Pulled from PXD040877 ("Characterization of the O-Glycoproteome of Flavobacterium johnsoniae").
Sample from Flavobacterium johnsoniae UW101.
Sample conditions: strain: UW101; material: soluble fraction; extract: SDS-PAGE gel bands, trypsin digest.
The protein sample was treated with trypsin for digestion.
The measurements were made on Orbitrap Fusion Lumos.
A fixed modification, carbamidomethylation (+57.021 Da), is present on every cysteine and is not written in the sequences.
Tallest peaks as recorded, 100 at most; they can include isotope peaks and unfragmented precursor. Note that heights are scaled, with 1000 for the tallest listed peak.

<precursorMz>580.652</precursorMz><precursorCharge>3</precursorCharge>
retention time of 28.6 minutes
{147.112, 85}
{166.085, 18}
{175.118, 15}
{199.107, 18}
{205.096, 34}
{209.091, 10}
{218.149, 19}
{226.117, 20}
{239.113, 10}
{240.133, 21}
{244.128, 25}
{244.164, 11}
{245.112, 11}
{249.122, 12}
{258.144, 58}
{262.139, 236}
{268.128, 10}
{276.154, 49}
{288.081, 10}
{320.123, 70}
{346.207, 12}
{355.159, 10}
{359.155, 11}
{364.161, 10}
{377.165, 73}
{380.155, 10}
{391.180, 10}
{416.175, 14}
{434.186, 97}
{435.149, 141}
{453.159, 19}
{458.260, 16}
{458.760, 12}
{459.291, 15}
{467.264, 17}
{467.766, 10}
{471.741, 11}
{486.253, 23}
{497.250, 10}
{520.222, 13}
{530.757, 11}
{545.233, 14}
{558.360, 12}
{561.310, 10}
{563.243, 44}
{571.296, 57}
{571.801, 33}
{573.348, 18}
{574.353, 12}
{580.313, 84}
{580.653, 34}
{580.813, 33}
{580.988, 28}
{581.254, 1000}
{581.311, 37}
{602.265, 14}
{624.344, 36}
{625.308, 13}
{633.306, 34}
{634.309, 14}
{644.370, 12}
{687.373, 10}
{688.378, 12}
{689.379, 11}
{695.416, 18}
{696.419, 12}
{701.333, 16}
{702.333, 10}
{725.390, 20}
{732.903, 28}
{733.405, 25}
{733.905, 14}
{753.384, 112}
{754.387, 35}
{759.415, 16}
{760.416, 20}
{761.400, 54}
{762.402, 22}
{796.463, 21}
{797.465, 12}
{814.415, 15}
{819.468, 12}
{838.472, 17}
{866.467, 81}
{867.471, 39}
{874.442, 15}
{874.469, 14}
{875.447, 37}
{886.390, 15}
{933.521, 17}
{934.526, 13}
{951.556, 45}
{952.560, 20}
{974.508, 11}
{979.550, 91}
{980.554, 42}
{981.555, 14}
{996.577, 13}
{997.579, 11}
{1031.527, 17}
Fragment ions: 147.112 y1+ +K, 276.154 y2+ +E, 391.180 y3+ +D, 520.222 y4+ +E, 633.306 y5+ +L, 761.400 y6+ +K, 624.344 b6+, 753.384 b7+ +E, 866.467 b8+ +L, 979.550 b9+ +I, 732.903 b13++, 258.144 y2-H2O+, 175.118 b3-H2O++, 725.390 a7+, 838.472 a8+, 951.556 a9+, 580.653 p+++, 486.253 int KLED, 580.988 p+++ iso1, 634.309 y5+ iso1, 733.405 b13++ iso1, 733.905 b13++ iso2, 754.387 b7+ iso1, 762.402 y6+ iso1, 867.471 b8+ iso1, 952.560 a9+ iso1, 980.554 b9+ iso1, 981.555 b9+ iso2
Peptide matches:
* RPIAGEELIKLEDEK, 99%
Elemental formula: C76H130N20O26 | Theoretical neutral mass: 1738.9465 Da | Explained intensity: 28% | Backbone bonds with an ion: 9 of 14 | Source protein: HAD-superfamily hydrolase, subfamily IA, variant 3 (Fjoh_1356, A5FK74) | Observed mass: 1738.934 Da